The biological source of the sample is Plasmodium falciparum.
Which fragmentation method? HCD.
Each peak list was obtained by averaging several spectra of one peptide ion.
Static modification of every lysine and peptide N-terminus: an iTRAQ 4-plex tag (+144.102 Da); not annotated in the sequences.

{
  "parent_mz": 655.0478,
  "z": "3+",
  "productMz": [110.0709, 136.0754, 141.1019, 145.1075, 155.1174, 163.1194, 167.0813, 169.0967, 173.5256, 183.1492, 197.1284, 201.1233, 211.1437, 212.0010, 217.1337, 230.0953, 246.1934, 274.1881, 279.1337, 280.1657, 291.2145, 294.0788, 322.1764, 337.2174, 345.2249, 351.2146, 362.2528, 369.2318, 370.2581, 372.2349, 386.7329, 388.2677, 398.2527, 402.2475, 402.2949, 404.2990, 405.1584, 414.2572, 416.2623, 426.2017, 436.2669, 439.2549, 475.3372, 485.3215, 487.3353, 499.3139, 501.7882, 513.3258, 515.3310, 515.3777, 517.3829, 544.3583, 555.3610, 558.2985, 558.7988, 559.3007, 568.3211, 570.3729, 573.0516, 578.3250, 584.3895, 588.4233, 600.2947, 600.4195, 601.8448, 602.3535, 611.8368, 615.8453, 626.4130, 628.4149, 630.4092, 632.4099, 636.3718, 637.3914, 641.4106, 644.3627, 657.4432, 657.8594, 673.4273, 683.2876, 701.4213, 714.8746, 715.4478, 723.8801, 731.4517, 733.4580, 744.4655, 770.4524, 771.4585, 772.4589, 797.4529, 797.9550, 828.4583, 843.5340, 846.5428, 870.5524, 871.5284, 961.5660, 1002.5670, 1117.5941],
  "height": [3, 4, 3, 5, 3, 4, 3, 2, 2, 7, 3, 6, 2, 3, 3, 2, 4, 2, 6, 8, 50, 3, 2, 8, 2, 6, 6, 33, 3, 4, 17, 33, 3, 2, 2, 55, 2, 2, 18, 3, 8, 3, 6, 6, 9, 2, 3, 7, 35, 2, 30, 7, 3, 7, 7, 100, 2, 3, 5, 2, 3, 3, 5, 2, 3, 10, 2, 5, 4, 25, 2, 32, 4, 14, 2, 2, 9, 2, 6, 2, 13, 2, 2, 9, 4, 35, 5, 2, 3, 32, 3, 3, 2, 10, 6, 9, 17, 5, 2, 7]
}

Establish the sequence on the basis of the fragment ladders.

At charge 3+, a precursor m/z of 655.0478 gives a neutral mass of 1962.122 Da.

y ions read from the C-terminal end; the starting point is water plus a proton (19.018):
y1 291.2145: +272.1967 = K(+144.10)
y2 404.2990: +113.0845 = L/I
y3 517.3829: +113.0839 = L/I
y4 632.4099: +115.0270 = D
y5 733.4580: +101.0481 = T
y6 846.5428: +113.0848 = L/I
y7 961.5660: +115.0232 = D
From the last y ion to the intact peptide (MH+): 1001.56 = a gap, not read here

The b ions, taken from the N-terminus, build up from a proton (1.007):
b(n) 602.3535: +601.3462 = a gap, not read here
b(n) 701.4213: +99.0678 = V
b(n) 772.4589: +71.0376 = A
b(n) 871.5284: +99.0695 = V
b(n) 1002.5670: +131.0386 = M
b(n) 1117.5941: +115.0271 = D

Sequence with mass gaps: [601.3462]VAVMDLTDLLK. I and L are not distinguished.

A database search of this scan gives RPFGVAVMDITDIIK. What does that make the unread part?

(+144.10)-RPFG weighs 601.346, for the gap of 601.3462.
Calculated mass 1962.122 Da; observed 1962.122 Da.

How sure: 99%
Interpreted peaks:
- b9^2, 559.30
- y2, 404.30
- y1, 291.21
- y5, 733.46
- y4, 632.41
- b6, 772.46
- y3, 517.38
- b6^2, 386.73
- b7, 871.53
- b5, 701.42
- b4, 602.35
- a7, 843.53
- b12^2, 723.88
- b7^2, 436.27
- b9, 1117.59
- y6, 846.54
- a5, 673.43
- b5^2, 351.21
- y7, 961.57
- tag ion, 145.11
- a6, 744.47
- b10^2, 615.85
- b8^2, 501.79
- b11-NH3^2, 657.86
- y5-H2O, 715.45
- b14-NH3^2, 828.46
- b12-H2O^2, 714.87
- b8, 1002.57
- y1-NH3, 274.19